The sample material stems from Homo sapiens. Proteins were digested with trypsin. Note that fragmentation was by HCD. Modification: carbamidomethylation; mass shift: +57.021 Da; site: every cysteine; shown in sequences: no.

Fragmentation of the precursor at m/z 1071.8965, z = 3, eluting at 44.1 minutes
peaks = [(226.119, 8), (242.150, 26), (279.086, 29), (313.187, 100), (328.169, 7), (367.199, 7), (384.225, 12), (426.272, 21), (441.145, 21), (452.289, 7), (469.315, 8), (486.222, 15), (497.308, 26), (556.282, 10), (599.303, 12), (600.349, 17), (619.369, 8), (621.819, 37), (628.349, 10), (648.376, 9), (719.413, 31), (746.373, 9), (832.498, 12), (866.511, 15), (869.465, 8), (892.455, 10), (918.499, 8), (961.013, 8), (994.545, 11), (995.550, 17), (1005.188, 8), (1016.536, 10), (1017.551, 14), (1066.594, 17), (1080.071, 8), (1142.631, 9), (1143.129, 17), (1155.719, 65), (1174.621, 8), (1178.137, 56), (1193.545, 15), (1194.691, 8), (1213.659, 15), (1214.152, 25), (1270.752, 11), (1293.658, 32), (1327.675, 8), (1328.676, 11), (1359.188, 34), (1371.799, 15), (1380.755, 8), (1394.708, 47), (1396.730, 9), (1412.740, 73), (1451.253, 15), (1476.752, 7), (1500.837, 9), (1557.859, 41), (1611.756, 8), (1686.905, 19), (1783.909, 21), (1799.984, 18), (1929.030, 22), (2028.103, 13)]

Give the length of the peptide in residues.
Length: 29 residues.

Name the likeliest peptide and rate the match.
{"ALQIAMCAPVMVELEGETDPLLIAMKELK": "99%"}

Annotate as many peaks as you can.
  242.150 int LQ
  313.187 b3
  328.169 int PVM
  426.272 b4
  469.315 a5
  497.308 b5
  556.282 int PVMVE
  628.349 b6
  648.376 y5
  719.413 y6
  832.498 y7
  1080.071 y19++
  1155.719 y10
  1178.137 y21++
  1213.659 y22++
  1214.152 y22++ isotope
  1270.752 y11
  1293.658 y23++
  1359.188 y24++
  1371.799 y12
  1394.708 y25++
  1451.253 y26++
  1500.837 y13
  1557.859 y14
  1686.905 y15
  1799.984 y16
  1929.030 y17
  2028.103 y18

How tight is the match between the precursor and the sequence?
+3.4 ppm, based on a calculated m/z of 1071.8929.

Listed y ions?
y5, y6, y7, y10, y11, y12, y13, y14, y15, y16, y17, y18, y19, y21, y22, y23, y24, y25 and y26.

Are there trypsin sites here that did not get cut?
Yes; the enzyme missed 1, after K26.

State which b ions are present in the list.
b3, b4, b5 and b6.